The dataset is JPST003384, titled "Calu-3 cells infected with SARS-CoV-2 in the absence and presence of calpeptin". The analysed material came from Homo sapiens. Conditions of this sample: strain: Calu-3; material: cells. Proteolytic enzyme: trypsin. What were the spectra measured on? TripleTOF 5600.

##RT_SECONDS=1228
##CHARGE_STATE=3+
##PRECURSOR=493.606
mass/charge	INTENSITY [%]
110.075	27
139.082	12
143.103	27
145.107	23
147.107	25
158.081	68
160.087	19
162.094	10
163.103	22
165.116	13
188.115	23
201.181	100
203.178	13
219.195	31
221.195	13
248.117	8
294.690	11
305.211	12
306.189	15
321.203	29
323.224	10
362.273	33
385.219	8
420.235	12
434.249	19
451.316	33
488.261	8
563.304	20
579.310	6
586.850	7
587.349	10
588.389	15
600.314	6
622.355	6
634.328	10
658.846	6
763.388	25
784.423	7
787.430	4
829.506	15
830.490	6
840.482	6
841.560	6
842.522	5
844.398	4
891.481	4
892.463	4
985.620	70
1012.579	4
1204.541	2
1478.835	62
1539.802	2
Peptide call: (itraq8)-EEAEQHK(itraq8)
Reliability: 0.90
Modifications: an iTRAQ 8-plex tag on the N-terminus and an iTRAQ 8-plex tag on K7
Elemental formula: C49[13C]14H103N17[15N]2O21
Theoretical neutral mass: 1477.7986 Da
Matched intensity: 14%
Bond coverage: 6 of 6
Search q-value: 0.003
Order not fixed by the main ion series: none
Fragment annotation:
y1 451.316
y2(2+) 294.690
b1 434.249
b2 563.304
b3 634.328
b4 763.388
intact tag 305.211